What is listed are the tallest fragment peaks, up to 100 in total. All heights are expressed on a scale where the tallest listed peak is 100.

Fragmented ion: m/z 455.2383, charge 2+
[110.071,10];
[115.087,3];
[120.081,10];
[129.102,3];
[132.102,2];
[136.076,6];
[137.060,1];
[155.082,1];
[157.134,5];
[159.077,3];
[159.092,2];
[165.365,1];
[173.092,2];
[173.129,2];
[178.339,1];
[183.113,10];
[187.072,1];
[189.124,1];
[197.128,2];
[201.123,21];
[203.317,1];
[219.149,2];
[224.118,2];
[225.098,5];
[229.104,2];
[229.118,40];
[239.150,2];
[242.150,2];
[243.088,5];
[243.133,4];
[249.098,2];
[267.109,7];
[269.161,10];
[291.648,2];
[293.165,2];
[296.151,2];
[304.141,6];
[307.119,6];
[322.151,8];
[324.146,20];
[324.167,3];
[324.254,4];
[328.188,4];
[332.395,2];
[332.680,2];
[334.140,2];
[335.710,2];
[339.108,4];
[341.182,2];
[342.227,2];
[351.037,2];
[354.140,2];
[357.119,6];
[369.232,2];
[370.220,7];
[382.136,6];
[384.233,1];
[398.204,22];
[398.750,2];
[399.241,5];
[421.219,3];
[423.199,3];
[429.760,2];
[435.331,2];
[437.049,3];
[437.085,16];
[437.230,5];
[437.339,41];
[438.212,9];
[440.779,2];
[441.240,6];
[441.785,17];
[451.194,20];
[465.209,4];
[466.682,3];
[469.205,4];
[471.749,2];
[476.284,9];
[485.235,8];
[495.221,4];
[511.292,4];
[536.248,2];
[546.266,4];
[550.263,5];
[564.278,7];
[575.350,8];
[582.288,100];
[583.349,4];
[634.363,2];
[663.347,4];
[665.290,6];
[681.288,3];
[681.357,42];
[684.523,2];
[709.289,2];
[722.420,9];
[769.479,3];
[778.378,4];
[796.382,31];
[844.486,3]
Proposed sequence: IDVPSHEL (99%)
Calculated mass: 908.4603 Da
Precursor error: +1.9 ppm
Matched intensity: 51%
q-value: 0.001
Protein's organism: Homo sapiens
Stretches of unproven order: H6-E7
Peak annotations: 582.288 [y5] | 681.357 [y6] | 229.118 [b2] | 796.382 [y7] | 398.204 [y3] | 201.123 [a2] | 451.194 [int. PSHE] | 110.071 [immonium H] | 322.151 [int. PSH] | 485.235 [y4] | 267.109 [int. HE] | 564.278 [y5-18] | 304.141 [int. PSH-18] | 225.098 [int. SH] | 328.188 [b3] | 243.133 [y2-18] | 663.347 [y6-18] | 778.378 [b7] | 421.219 [int. VPSH] | 291.648 [y5^2+] | 132.102 [y1] | 249.098 [int. HE-18] | 341.182 [y6^2+] | 354.140 [int. SHE] | 197.128 [int. VP]

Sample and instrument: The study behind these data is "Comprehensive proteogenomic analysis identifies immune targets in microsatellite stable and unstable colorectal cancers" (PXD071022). Sample origin: Homo sapiens. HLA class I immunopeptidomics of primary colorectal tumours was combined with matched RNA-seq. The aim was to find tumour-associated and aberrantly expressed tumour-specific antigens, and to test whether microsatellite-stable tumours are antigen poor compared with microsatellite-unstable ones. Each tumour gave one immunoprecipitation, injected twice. Sample conditions: material: primary tumor tissue (large intestine); clinical group: colorectal adenocarcinoma; extract: HLA class I peptides (W6/32 immunoprecipitation). Keep in mind that nobody digested this sample with a protease before measuring it. Instrument: Orbitrap Ascend.